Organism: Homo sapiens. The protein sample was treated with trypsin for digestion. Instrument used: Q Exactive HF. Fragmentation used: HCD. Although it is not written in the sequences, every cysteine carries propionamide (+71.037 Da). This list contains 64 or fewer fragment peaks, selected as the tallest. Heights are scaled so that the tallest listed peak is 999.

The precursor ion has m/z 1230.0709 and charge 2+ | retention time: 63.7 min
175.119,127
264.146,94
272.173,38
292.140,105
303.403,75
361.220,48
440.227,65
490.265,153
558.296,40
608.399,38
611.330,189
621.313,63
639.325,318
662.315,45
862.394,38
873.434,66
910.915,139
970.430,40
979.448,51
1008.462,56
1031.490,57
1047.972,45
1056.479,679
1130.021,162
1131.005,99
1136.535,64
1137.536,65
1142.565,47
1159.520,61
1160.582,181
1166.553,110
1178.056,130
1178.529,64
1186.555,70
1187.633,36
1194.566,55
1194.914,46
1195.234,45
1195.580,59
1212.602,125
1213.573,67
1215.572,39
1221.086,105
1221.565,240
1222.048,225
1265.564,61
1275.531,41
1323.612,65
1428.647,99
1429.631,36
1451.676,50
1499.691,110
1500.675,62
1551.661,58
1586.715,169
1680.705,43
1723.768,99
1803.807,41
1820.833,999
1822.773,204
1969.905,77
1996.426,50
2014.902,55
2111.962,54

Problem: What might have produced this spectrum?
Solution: SLFPGHPHSAYEQAFQGDESVR
Posterior probability: 0.99

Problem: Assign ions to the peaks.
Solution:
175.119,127 y1
264.146,94 ?
272.173,38 ?
292.140,105 int PGH
303.403,75 ?
361.220,48 y3
440.227,65 ?
490.265,153 y4
558.296,40 ?
608.399,38 ?
611.330,189 a6
621.313,63 b6-18
639.325,318 b6
662.315,45 y6
862.394,38 y15^2+
873.434,66 b8
910.915,139 y16^2+
970.430,40 y17-18^2+
979.448,51 y17^2+
1008.462,56 y9
1031.490,57 b10
1047.972,45 y19-17^2+
1056.479,679 y19^2+
1130.021,162 y20^2+
1131.005,99 ?
1136.535,64 y10
1137.536,65 y10 isotope
1142.565,47 ?
1159.520,61 ?
1160.582,181 ?
1166.553,110 ?
1178.056,130 y21-17^2+
1178.529,64 ?
1186.555,70 y21^2+
1187.633,36 ?
1194.566,55 b11
1194.914,46 ?
1195.234,45 ?
1195.580,59 ?
1212.602,125 ?
1213.573,67 ?
1215.572,39 ?
1221.086,105 precursor-18^2+
1221.565,240 precursor-17^2+
1222.048,225 ?
1265.564,61 y11
1275.531,41 ?
1323.612,65 b12
1428.647,99 y12
1429.631,36 ?
1451.676,50 b13
1499.691,110 y13
1500.675,62 ?
1551.661,58 ?
1586.715,169 y14
1680.705,43 ?
1723.768,99 y15
1803.807,41 y16-17
1820.833,999 y16
1822.773,204 ?
1969.905,77 b18
1996.426,50 ?
2014.902,55 y18
2111.962,54 y19

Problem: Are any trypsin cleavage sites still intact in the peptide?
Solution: No.